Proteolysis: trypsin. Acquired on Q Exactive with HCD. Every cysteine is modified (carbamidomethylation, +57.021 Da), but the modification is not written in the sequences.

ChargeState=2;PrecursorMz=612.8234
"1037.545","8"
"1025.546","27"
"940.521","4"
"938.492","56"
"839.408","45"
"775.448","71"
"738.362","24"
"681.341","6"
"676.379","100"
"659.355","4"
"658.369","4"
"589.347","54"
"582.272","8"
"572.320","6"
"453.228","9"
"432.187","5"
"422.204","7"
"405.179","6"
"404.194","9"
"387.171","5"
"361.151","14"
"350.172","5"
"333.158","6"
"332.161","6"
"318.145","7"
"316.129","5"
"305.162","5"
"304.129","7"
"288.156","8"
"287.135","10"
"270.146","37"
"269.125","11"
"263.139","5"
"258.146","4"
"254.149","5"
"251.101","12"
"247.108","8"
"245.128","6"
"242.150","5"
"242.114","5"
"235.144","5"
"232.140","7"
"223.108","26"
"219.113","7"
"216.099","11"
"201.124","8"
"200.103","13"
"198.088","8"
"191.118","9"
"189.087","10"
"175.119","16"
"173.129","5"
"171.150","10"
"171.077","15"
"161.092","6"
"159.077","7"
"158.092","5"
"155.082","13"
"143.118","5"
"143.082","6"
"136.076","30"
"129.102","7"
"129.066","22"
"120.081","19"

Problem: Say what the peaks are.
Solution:
175.119 y1 +R
232.140 y2 +G
589.347 y5 +PFL
676.379 y6 +S
775.448 y7 +V
1025.546 y9 +SY
129.066 b2 +AG
200.103 b3 +A
287.135 b4 +S
158.092 y1-NH3
572.320 y5-NH3
658.369 y6-H2O
659.355 y6-NH3
269.125 b4-H2O
432.187 b5-H2O
159.077 int. AS
198.088 int. GAS-H2O
216.099 int. GAS
223.108 int. SY-CO
235.144 int. YV-CO
245.128 int. PF
251.101 int. SY
263.139 int. YV
332.161 int. SPF
350.172 int. SYV
120.081 imm(F)
136.076 imm(Y)

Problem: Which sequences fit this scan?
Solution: {"AGASYVSPFLGR": "secure"}

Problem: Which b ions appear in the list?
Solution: b2, b3 and b4.

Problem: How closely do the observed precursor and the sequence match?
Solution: The calculated value is m/z 612.8222, and the resulting error is +1.9 ppm.

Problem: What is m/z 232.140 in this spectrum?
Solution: m/z 232.140 is due to y2, that is, the last 2 residues (GR), charge 1+.